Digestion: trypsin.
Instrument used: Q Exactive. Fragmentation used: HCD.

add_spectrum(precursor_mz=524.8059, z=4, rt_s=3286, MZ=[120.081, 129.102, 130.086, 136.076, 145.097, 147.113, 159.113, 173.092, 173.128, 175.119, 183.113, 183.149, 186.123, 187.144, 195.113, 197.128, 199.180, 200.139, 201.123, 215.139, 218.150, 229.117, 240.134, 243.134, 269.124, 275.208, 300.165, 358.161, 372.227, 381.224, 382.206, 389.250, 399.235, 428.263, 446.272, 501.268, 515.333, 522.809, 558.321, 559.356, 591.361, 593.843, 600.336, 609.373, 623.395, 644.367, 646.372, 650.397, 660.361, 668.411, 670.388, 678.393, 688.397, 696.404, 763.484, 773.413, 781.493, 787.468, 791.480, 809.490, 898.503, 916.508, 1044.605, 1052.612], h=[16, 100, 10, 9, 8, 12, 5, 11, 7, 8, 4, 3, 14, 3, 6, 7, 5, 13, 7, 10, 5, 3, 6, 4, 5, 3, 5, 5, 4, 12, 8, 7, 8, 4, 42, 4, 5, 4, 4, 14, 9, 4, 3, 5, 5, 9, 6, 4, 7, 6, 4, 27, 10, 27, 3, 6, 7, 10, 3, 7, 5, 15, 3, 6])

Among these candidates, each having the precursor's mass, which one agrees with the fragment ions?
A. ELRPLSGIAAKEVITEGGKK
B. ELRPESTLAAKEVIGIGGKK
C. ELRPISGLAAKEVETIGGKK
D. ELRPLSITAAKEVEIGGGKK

ELRPLSITAAKEVEIGGGKK, choice D. Count of matched b and y ions: 7 for A, 6 for B, 7 for C and 19 for D.

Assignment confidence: firm
Assigned peaks: 129.102 y1-H2O, 130.086 y1-NH3, 145.097 internal TA-CO, 147.113 y1, 173.092 internal TA, 173.128 internal LS-CO, 183.113 internal LS-H2O, 186.123 internal GK, 200.139 internal AK, 201.123 internal LS, 215.139 a2, 229.117 internal EV, 240.134 b4-NH3++, 243.134 b2, 275.208 y2, 300.165 internal GGGK, 358.161 internal EVE, 372.227 y4-NH3, 381.224 b3-H2O, 382.206 b3-NH3, 389.250 y4, 399.235 b3, 446.272 y5, 522.809 y10++, 558.321 y11++, 559.356 y6, 591.361 b5-H2O, 593.843 y12++, 609.373 b5, 644.367 y13++, 646.372 b12-H2O++, 668.411 a6, 670.388 y7-H2O, 678.393 b6-H2O, 688.397 y7, 696.404 b6, 781.493 a7, 787.468 y8, 791.480 b7-H2O, 809.490 b7, 898.503 y9-H2O, 916.508 y9, 1044.605 y10, 1052.612 b10